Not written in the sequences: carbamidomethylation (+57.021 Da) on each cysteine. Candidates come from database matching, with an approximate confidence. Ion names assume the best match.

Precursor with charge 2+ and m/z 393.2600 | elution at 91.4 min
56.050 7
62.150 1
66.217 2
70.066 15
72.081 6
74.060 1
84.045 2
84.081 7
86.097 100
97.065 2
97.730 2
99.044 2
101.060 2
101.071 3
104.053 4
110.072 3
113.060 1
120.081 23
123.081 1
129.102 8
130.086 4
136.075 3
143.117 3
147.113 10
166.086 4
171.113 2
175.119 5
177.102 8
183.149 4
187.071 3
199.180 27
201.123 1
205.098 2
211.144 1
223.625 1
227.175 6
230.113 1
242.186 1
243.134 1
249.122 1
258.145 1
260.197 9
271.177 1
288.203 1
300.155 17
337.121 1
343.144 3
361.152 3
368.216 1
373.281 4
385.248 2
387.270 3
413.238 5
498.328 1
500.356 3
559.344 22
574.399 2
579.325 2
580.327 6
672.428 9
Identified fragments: 86.097 imm(L/I) | 199.180 a2 | 559.344 y5 | 300.155 LGE internal | 147.113 y1 | 672.428 y6 | 260.197 y2 | 129.102 y1-H2O | 84.081 imm(K-NH3) | 227.175 b2 | 413.238 b4 | 130.086 y1-NH3 | 373.281 y3 | 143.117 LG-CO internal | 187.071 GE internal | 84.045 imm(E-H2O) | 171.113 LG internal | 242.186 y2-H2O | 243.134 EL internal
Interpretation: LLGELLK [uncertain] / IIGELLK [uncertain]

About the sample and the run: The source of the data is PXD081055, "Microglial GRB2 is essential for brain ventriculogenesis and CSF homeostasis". In terms of species, the sample is from Mus musculus. The study asks how loss of the adaptor protein GRB2 in microglia affects brain development and cerebrospinal fluid homeostasis. Whole brains from control (Grb2 fl/fl) mice and hydrocephalic mice with microglia-specific Grb2 deletion (Cx3cr1-Cre Grb2 fl/fl) were compared by label-free proteomics. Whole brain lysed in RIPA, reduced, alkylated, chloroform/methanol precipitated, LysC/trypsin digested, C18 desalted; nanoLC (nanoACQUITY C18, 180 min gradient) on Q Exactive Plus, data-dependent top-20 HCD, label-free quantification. Recorded for this sample: material: whole brain; genotype: wild type (Grb2 fl/fl control). Enzyme: trypsin. Mass spectrometer Q Exactive Plus, fragmentation HCD.